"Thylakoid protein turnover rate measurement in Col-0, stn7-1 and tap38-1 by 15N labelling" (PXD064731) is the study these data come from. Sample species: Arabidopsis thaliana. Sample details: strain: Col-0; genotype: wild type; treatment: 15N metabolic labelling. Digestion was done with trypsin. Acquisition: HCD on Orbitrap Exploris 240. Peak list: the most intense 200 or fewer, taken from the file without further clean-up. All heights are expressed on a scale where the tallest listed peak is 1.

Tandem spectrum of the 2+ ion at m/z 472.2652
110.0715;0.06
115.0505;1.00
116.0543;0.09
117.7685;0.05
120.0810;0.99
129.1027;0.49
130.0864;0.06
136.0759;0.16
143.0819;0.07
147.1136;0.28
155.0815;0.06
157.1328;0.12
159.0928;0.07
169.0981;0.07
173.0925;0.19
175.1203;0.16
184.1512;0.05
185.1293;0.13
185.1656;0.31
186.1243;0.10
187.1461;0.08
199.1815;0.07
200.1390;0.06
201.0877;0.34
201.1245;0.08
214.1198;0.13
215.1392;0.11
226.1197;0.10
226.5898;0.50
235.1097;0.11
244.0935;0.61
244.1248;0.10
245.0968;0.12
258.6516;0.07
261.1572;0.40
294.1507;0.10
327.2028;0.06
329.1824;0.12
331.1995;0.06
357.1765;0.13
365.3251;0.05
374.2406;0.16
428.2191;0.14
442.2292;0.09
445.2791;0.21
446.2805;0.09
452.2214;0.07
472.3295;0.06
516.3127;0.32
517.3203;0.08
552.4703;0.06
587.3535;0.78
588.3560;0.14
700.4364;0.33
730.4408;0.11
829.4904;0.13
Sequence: (+43.01)-AEIAAALNK (90%)
Modifications: carbamylation on the N-terminus | Formula: C40H70N12O14 | Precursor mass error: +2.5 ppm | Bonds covered: 8 of 8 | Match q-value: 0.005
Peak annotations: [(115.0505, "b_1"), (116.0543, "b_1 M+1"), (129.1027, "y_1-18"), (130.0864, "y_1-17"), (143.0819, "int. AA"), (147.1136, "y_1"), (157.1328, "int. IA-28"), (185.1293, "int. IA"), (214.1198, "int. AAA"), (244.0935, "b_2"), (245.0968, "b_2 M+1"), (261.1572, "y_2"), (327.2028, "int. IAAA"), (329.1824, "a_3"), (357.1765, "b_3"), (374.2406, "y_3"), (428.2191, "b_4"), (445.2791, "y_4"), (446.2805, "y_4 M+1"), (516.3127, "y_5"), (517.3203, "y_5 M+1"), (587.3535, "y_6"), (588.3560, "y_6 M+1"), (700.4364, "y_7"), (829.4904, "y_8")]